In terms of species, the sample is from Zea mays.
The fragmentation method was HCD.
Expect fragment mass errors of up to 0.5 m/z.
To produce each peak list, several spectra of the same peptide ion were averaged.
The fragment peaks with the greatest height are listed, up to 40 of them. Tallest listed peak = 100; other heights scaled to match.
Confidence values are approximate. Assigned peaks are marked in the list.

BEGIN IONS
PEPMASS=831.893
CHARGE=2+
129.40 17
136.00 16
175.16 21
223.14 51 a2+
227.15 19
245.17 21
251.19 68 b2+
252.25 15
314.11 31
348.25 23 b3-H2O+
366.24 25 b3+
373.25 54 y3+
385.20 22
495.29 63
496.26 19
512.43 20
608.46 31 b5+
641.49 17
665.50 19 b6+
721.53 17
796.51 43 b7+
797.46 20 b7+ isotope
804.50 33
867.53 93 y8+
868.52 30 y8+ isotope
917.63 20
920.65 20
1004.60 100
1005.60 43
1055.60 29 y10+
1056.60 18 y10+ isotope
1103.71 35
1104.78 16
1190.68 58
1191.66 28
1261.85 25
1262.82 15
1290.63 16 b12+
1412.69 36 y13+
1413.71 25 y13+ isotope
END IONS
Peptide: HLDLEGMPGPQDPEK 98%
Modified residues: none | Calculated monoisotopic mass: 1661.7719 Da | Bonds covered: 6 of 14 | Residues the ladder does not order: H1-L2, L4-E5, P8-D12, P13-K15